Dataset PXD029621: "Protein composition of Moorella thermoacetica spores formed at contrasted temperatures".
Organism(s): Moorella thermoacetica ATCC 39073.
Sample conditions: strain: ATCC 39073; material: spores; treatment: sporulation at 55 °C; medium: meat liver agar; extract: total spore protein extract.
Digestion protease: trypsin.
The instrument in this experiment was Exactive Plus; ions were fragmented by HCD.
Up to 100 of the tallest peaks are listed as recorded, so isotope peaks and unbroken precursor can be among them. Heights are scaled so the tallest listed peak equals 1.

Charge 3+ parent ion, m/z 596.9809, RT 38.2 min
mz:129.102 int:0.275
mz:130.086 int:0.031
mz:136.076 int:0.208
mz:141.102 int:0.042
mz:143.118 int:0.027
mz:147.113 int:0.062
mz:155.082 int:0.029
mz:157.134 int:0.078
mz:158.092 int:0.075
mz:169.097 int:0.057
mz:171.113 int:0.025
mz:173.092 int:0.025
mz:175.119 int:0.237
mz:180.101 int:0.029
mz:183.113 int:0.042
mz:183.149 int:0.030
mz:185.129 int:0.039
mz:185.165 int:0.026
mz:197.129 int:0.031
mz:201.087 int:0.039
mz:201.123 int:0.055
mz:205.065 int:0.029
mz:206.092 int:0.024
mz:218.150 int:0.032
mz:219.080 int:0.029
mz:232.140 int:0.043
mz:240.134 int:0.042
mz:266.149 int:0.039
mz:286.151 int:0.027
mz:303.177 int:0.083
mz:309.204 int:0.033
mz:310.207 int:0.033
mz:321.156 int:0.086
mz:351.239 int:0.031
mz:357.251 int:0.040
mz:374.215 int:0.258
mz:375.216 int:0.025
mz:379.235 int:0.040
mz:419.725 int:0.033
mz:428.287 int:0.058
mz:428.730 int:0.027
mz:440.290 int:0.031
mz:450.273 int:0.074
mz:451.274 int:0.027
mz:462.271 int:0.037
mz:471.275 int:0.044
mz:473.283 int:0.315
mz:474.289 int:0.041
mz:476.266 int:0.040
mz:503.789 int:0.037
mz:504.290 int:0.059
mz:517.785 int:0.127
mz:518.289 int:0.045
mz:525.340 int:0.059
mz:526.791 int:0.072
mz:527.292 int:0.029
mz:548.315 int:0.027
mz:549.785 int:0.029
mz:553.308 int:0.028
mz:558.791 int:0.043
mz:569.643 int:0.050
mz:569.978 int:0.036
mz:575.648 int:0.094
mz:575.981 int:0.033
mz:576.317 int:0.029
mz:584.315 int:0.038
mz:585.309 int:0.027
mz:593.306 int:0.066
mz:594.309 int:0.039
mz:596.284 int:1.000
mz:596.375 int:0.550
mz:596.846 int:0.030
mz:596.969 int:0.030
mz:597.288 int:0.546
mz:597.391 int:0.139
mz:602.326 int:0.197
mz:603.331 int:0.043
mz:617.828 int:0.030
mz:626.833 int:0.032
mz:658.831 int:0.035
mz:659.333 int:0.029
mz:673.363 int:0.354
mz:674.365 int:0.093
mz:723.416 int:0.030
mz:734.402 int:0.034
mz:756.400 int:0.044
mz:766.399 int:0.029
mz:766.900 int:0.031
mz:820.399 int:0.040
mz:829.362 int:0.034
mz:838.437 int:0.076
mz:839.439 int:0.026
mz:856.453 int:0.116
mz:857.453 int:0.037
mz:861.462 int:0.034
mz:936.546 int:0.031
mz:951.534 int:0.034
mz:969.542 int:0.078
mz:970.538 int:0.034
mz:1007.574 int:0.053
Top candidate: EKVRVEDLM(ox)AEVAAGR (prob. 99%)
Formula: C74H129N23O26S; Calculated monoisotopic mass: 1787.9200 Da; Mass error: +0.5 ppm; Share of listed intensity explained: 38%; Bond coverage: 10 of 15; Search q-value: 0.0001; Precursor neutral mass: 1787.921 Da
Interpreted peaks:
673.36 → y7+
473.28 → y5+
374.22 → y4+
175.12 → y1+
602.33 → y6+
856.45 → b7+
575.65 → prec-CH4SO+++
674.37 → y7+ isotope
303.18 → y3+
969.54 → b8+
838.44 → b7-H2O+
158.09 → y1-NH3+
756.40 → y8-CH4SO+
603.33 → y6+ isotope
232.14 → y2+
558.79 → b9++
240.13 → b2-H2O+
474.29 → y5+ isotope
820.40 → y8+
476.27 → b8-H2O++
201.09 → int AE
584.32 → y6-H2O+
857.45 → b7+ isotope
658.83 → b11++
734.40 → y14-CH4SO++
951.53 → b8-H2O+
970.54 → b8+ isotope
419.73 → b7-H2O++
575.98 → prec-CH4SO+++ isotope
766.90 → y14++ isotope
723.42 → b6-H2O+
549.79 → b9-H2O++
766.40 → y14++
659.33 → b11++ isotope
576.32 → prec-CH4SO+++ 2nd isotope
219.08 → int M(ox)A
428.73 → b7++
286.15 → y3-NH3+
143.12 → int VA-CO
839.44 → b7-H2O+ isotope
171.11 → int VA
173.09 → int AE-CO
375.22 → y4+ isotope